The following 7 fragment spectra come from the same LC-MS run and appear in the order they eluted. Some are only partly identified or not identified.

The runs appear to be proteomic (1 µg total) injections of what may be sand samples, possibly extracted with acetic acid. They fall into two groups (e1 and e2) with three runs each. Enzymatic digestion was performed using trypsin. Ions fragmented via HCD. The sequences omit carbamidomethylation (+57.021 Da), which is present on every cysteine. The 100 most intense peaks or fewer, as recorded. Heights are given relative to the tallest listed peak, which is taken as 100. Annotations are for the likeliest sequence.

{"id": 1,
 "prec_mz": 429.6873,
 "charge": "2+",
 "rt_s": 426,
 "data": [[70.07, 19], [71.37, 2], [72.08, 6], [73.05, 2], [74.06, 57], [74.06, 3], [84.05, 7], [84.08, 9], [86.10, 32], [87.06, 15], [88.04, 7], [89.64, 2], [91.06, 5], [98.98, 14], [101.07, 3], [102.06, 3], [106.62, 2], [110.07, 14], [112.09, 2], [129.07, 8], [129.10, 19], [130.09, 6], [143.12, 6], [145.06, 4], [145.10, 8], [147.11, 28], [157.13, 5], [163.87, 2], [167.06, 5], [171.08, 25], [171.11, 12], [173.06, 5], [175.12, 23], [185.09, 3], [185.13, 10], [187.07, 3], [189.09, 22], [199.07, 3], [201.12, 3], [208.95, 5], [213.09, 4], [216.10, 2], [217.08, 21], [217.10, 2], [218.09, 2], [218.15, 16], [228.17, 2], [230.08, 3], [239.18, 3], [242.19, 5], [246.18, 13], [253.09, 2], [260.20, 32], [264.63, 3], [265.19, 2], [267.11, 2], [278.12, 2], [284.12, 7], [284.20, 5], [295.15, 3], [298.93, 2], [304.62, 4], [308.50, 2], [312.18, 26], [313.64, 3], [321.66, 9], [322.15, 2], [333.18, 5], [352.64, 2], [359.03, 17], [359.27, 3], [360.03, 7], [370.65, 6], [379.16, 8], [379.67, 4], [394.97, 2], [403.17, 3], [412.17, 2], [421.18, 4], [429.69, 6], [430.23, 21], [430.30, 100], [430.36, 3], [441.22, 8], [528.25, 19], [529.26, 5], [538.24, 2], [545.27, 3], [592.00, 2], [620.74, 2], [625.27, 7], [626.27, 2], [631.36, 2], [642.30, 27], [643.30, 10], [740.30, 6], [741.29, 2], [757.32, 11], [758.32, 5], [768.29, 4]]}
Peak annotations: y1 +R (175.12), y2 +H (312.18), y3 +E (441.22), y4 +S (528.25), y4^2+ (264.63), y5 +N (642.30), y6 +D (757.32), y6^2+ (379.16), b2 +TD (217.08), y2-17 (295.15), y5-17 (625.27), y6-17 (740.30), y6-17^2+ (370.65), b2-18 (199.07), a1 (74.06), a2 (189.09), p-17^2+ (421.18), p^2+ (429.69), E-18 immonium (84.05), N immonium (87.06), D immonium (88.04), E immonium (102.06), H immonium (110.07), R-17 immonium (112.09), b2 iso1 (218.09), y6^2+ iso1 (379.67), y4 iso1 (529.26), y5-17 iso1 (626.27), y5 iso1 (643.30), y6 iso1 (758.32)
Leading candidate: TDNSEHR (0.99)
Modified residues: none
Precursor neutral mass: 857.360 Da

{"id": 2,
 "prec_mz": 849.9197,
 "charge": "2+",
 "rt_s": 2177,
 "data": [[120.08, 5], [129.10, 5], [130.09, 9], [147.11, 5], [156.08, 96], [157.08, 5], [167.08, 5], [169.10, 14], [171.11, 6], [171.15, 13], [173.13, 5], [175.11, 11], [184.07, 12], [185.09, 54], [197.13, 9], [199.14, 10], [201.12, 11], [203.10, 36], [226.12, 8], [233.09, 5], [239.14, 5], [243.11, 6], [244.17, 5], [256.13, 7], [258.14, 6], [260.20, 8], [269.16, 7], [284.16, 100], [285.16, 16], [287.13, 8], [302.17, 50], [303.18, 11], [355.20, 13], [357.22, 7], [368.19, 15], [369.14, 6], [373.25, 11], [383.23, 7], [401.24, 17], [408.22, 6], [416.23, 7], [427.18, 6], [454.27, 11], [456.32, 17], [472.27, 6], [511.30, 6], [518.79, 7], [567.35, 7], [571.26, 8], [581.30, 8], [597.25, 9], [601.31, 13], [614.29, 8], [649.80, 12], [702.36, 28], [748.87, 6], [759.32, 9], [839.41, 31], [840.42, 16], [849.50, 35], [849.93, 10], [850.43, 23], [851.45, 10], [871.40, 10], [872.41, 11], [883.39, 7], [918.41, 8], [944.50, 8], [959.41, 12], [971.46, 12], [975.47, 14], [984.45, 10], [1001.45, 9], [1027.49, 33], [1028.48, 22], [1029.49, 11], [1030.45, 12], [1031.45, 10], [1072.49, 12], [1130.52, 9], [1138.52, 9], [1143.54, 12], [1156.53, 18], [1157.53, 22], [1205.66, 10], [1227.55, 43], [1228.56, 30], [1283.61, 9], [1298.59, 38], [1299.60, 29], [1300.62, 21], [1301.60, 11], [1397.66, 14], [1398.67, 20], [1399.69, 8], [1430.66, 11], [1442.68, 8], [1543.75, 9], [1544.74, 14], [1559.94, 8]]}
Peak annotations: y1 +H (156.08), y2 +I (269.16), y3 +F (416.23), y5 +GQ (601.31), y6 +T (702.36), y7 +H (839.41), y9 +GM (1027.49), y10 +E (1156.53), y11 +A (1227.55), y11^2+ (614.29), y12 +A (1298.59), y12^2+ (649.80), y13 +V (1397.66), y14^2+ +V (748.87), b2 +TT (203.10), b3 +V (302.17), b4 +V (401.24), b5 +A (472.27), b13 (1283.61), b14 +F (1430.66), b15 +I (1543.75), y10-18 (1138.52), b2-18 (185.09), b3-18 (284.16), b4-18 (383.23), b5-18 (454.27), a2 (175.11), a4 (373.25), int(VA) (171.11), int(VV-28) (171.15), int(TV-28) (173.13), int(VV) (199.14), int(TV) (201.12), int(TGQ) (287.13), int(GMHT) (427.18), F immonium (120.08), y1 iso1 (157.08), b3-18 iso1 (285.16), b3 iso1 (303.18), y7 iso1 (840.42), y10 iso1 (1157.53), y11 iso1 (1228.56), y12 iso1 (1299.60), y13 iso1 (1398.67), y13 iso2 (1399.69), b15 iso1 (1544.74)
Leading candidate: TTVVAAEGMHTGQFIH (0.99)
Modified residues: none
Precursor neutral mass: 1697.825 Da

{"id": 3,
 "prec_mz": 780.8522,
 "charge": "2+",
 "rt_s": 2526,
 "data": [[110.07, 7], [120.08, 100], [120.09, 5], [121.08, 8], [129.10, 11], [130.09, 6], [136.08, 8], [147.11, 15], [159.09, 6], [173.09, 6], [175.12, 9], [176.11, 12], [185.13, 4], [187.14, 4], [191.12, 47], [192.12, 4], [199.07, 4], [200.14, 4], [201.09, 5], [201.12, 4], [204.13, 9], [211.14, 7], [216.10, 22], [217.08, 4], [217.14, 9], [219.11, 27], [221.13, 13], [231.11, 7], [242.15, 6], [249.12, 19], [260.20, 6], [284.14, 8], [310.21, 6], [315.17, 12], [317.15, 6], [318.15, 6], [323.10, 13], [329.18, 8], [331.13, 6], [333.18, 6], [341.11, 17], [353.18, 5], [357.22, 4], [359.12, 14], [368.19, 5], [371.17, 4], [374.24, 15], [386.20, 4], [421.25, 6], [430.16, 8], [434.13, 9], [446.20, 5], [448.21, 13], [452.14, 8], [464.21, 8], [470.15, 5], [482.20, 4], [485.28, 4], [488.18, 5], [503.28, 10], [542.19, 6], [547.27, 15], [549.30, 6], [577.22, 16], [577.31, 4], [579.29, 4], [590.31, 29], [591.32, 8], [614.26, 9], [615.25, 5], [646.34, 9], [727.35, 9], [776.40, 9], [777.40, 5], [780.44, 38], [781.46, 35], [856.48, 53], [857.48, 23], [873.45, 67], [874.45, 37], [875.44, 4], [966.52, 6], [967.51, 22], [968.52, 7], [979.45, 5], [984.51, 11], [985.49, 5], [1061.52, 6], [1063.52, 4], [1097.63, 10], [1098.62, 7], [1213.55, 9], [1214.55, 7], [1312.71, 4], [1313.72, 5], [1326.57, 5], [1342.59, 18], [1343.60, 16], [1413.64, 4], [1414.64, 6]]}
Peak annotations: y1 +K (147.11), y2 +I (260.20), y3 +N (374.24), y4 +E (503.28), y5 +S (590.31), y6 +W (776.40), y7 +P (873.45), y10 +NDQ(-17.03) (1213.55), y11 +E (1342.59), y12 +A (1413.64), b2 +FA (219.11), b5 +END (577.22), y1-18 (129.10), y1-17 (130.09), y3-17 (357.22), y4-18 (485.28), a2 (191.12), int(SEN) (331.13), int(NDQ(-17.03)) (341.11), int(END) (359.12), int(PWS) (371.17), int(AEND) (430.16), int(ENDQ(-17.03)) (470.15), int(Q(-17.03)PWS) (482.20), int(PWSEN) (614.26), int(PWSENI) (727.35), F immonium (120.08), W immonium (159.09), F immonium iso1 (121.08), a2 iso1 (192.12), y5 iso1 (591.32), y6 iso1 (777.40), y7 iso1 (874.45), y7 iso2 (875.44), y10 iso1 (1214.55), y11 iso1 (1343.60), y12 iso1 (1414.64)
Leading candidate: FAENDQ(-17.03)PWSENIK (0.40) or FAEN(-17.03)DQPWSENIK (0.30)
These differ only in where the modification sits.
Precursor neutral mass: 1559.690 Da

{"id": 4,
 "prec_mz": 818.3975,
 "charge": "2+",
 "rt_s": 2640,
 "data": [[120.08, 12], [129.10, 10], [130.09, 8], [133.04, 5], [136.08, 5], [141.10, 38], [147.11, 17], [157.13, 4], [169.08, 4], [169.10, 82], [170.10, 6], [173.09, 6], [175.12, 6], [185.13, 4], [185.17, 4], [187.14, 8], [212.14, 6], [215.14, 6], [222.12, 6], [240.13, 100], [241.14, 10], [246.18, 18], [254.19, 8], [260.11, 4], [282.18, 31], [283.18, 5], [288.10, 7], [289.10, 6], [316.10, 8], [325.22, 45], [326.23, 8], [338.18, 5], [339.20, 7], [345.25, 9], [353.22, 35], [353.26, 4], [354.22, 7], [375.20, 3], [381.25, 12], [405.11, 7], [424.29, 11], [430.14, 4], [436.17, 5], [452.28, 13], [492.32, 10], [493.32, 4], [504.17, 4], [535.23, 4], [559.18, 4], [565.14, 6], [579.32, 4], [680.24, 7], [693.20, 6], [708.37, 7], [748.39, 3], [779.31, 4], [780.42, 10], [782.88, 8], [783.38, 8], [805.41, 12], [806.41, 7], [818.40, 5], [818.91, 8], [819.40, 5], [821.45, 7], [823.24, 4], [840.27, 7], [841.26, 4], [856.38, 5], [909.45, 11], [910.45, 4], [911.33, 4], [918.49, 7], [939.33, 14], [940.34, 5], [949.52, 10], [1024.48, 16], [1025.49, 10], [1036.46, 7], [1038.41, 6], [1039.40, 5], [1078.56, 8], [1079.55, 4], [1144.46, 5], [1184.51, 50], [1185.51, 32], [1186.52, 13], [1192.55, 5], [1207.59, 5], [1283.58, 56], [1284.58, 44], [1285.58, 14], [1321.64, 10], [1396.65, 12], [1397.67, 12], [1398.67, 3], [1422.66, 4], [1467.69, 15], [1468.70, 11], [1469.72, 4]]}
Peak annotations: y1 +K (147.11), y2 +V (246.18), y3 +V (345.25), y4 +F (492.32), y6 +CQ (780.42), y7 +E (909.45), y8 +D (1024.48), y9 +C (1184.51), y10 +V (1283.58), y11 +I (1396.65), y12 +A (1467.69), y13^2+ +P (782.88), b2 +AP (169.10), b3 +A (240.13), b4 +I (353.22), b5 +V (452.28), b8 +CDE (856.38), b10 +CQ (1144.46), y1-18 (129.10), y1-17 (130.09), b3-18 (222.12), a2 (141.10), a3 (212.14), a4 (325.22), a5 (424.29), p^2+ (818.40), int(AI-28) (157.13), int(AI) (185.13), int(VC) (260.11), int(PAI) (282.18), int(CQ) (289.10), int(QFV) (375.20), int(PAIV) (381.25), int(CDE) (405.11), int(CQF) (436.17), int(VCDE) (504.17), int(CQFV) (535.23), int(CDEC) (565.14), F immonium (120.08), C(cam) immonium (133.04), b2 iso1 (170.10), b3 iso1 (241.14), int(PAI) iso1 (283.18), a4 iso1 (326.23), b4 iso1 (354.22), y4 iso1 (493.32), y13^2+ iso1 (783.38), p^2+ iso1 (818.91), y7 iso1 (910.45), y8 iso1 (1025.49), y9 iso1 (1185.51), y9 iso2 (1186.52), y10 iso1 (1284.58), y10 iso2 (1285.58), y12 iso1 (1468.70)
Leading candidate: APAIVCDECQFVVK (0.99)
Modified residues: only the fixed ones
Precursor neutral mass: 1634.780 Da

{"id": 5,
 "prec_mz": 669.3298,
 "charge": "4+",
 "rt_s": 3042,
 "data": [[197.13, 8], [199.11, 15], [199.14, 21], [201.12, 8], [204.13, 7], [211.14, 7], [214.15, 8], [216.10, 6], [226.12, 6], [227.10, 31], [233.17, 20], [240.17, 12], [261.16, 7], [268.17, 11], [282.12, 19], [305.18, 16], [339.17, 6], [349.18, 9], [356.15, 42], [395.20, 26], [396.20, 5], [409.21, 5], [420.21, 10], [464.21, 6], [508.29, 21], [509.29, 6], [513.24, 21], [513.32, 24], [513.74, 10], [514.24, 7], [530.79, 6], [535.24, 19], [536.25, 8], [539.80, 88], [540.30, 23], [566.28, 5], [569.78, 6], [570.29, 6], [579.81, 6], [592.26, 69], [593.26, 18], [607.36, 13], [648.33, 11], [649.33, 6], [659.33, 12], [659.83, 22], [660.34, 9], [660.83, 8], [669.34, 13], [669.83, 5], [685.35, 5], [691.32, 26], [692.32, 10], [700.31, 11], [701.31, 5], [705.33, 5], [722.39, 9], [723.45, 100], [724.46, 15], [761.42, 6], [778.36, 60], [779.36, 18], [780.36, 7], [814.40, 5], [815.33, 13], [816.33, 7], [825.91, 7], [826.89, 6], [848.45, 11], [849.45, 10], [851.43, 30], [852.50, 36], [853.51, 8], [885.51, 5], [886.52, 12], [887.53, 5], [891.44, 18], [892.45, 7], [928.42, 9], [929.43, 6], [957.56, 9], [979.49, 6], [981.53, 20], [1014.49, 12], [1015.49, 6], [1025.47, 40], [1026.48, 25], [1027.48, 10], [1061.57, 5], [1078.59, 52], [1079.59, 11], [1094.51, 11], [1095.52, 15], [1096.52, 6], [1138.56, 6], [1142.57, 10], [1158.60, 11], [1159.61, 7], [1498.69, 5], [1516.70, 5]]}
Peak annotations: y2 +GK (204.13), y3 +T (305.18), y4 +D (420.21), y5 +D (535.24), y6 +G (592.26), y7 +V (691.32), y8 +S (778.36), y9 +L (891.44), y12 +PGI (1158.60), y12^2+ (579.81), b3 +SGH (282.12), b4 +I (395.20), b5 +I (508.29), b6 +V (607.36), b7 +D (722.39), b8 +E (851.43), b9 +Y (1014.49), y20-17^2+ (1025.47), b14-17 (1498.69), b16-17^2+ (826.89), int(APG) (226.12), int(PGI) (268.17), b4 iso1 (396.20), b5 iso1 (509.29), y6 iso1 (593.26), y7 iso1 (692.32), y8 iso1 (779.36), y8 iso2 (780.36), y9 iso1 (892.45), b9 iso1 (1015.49), y12 iso1 (1159.61)
Leading candidate: SGHIIVDEYQNTSAPGILSVGDDTGK via the M+1 peak (0.65) or SGHIIVDEYQN(+0.98)TSAPGILSVGDDTGK (0.25) or SGHIIVDEYQ(+0.98)NTSAPGILSVGDDTGK (0.05)
The extra dalton could be deamidation or an isotope peak.
Precursor neutral mass: 2673.290 Da (M+1 peak)

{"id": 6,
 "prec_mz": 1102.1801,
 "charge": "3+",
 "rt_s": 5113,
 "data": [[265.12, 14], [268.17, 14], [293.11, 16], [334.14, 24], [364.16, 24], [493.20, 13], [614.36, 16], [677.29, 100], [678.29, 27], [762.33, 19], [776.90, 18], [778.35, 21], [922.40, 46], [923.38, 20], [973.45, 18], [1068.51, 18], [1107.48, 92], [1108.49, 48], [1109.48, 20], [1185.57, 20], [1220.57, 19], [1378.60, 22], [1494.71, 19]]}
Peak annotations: y3 +CGK (364.16), y4 +E (493.20), y6 +PS (677.29), y7 +T (778.35), y9 +GS (922.40), y11 +GQ (1107.48), y12 +I (1220.57), y14 +SA (1378.60), b3-18 (334.14), b7-18 (762.33), int(TY) (265.12), int(PIG) (268.17), int(YE) (293.11), y6 iso1 (678.29), y11 iso1 (1108.49)
Leading candidate: STYEAEVCVPIGLTCLMSAIGQGSTPSECGK via the M+2 peak (0.90)
Modified residues: only the fixed ones
Precursor neutral mass: 3303.518 Da (M+2 peak)

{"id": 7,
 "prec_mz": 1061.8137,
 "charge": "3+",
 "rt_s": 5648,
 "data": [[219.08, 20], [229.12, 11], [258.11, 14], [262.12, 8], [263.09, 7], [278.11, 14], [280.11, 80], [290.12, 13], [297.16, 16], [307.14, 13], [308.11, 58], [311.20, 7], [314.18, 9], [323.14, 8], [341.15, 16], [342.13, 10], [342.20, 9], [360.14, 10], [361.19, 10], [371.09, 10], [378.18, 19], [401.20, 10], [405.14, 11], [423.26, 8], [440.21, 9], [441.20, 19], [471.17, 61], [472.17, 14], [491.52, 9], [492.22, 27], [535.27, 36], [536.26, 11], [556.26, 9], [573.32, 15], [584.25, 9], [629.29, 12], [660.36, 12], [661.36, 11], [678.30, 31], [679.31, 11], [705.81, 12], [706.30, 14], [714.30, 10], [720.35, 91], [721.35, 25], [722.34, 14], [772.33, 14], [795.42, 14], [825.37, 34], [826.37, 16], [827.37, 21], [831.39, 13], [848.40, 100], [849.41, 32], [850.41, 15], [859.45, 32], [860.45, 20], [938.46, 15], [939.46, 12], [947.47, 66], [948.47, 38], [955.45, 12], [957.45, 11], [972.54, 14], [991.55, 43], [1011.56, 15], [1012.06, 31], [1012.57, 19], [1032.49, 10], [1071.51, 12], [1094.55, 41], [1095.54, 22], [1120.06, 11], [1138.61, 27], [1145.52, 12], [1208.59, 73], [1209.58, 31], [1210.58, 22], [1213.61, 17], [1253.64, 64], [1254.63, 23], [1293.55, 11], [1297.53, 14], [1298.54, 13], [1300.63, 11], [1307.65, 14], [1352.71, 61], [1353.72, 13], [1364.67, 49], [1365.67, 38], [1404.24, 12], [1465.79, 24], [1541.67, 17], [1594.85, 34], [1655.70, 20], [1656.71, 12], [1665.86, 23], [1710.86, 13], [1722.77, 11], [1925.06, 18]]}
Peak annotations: y4 (535.27), y6 +GQ (720.35), y7 +Q (848.40), y8 +V (947.47), y9 +F (1094.55), y10 +N (1208.59), y11 +V (1307.65), y12 +G (1364.67), b2 +CF (308.11), b3 +Y (471.17), b4 +L (584.25), b10 (1297.53), b11^2+ +L (705.81), b12 +M (1541.67), b13 +N (1655.70), y7-17 (831.39), a2 (280.11), a4 (556.26), int(DL) (229.12), int(NF) (262.12), int(NY) (278.11), int(VNF) (361.19), b3 iso1 (472.17), y6 iso1 (721.35), y7 iso1 (849.41), y7 iso2 (850.41), y8 iso1 (948.47), y9 iso1 (1095.54), y10 iso1 (1209.58), y10 iso2 (1210.58), b10 iso1 (1298.54), y12 iso1 (1365.67), b13 iso1 (1656.71)
Leading candidate: CFYLAQDFHDLMNYGVNFVQGQSCLR via the M+1 peak (0.85) or CFYLAQDFHDLMN(+0.98)YGVNFVQGQSCLR (0.15)
The extra dalton could be deamidation or an isotope peak.
Modified residues: only the fixed ones
Precursor neutral mass: 3182.419 Da (M+1 peak)